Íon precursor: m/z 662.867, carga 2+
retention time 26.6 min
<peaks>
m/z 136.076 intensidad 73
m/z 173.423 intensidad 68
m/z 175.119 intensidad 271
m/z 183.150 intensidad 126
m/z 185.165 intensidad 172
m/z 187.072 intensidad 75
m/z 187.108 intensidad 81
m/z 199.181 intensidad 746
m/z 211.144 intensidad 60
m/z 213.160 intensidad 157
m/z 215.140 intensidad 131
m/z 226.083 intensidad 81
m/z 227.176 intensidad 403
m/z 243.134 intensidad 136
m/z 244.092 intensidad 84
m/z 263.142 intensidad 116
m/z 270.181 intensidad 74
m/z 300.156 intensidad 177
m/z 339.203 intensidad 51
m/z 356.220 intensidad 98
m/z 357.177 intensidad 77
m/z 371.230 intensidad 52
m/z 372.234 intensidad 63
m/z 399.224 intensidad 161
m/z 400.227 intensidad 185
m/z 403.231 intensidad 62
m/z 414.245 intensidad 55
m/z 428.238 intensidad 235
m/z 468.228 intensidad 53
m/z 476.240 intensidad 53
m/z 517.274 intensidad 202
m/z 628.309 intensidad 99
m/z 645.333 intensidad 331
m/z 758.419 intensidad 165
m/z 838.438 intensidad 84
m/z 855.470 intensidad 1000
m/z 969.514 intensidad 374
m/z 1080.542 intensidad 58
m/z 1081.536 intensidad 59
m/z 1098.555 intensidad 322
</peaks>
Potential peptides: {"ILENPIQNLDR": "99%"}
Modified residues: none; Chemical formula: C57H97N17O19; Cleavages seen: 8 of 10; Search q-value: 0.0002; Measured neutral mass: 1323.719 Da; Residues the ladder does not order: L9-D10
Fragment annotation: y1 at 175.119, int(PI-CO) at 183.150, a2 at 199.181, int(PI) at 211.144, int(LE-CO) at 215.140, int(EN-H2O) at 226.083, b2 at 227.176, int(LE) at 243.134, int(EN) at 244.092, int(PIQ) at 339.203, b3 at 356.220, int(LEN) at 357.177, y3 at 403.231, y7++ at 428.238, y4 at 517.274, y5-NH3 at 628.309, y5 at 645.333, y6 at 758.419, y7-NH3 at 838.438, y7 at 855.470, y8 at 969.514, y9-H2O at 1080.542, y9-NH3 at 1081.536, y9 at 1098.555

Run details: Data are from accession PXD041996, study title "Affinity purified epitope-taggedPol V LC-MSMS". Origin (species): Arabidopsis thaliana. Sample conditions: strain: T87 cell line; material: cultured cells; genotype: stably expressing 3xFLAG-10xHis-NRPE1 and GFP; extract: anti-FLAG affinity purified Pol V complex; medium: JPL3 medium. The digest was prepared with trypsin. How were the spectra acquired? On Q Exactive, using HCD.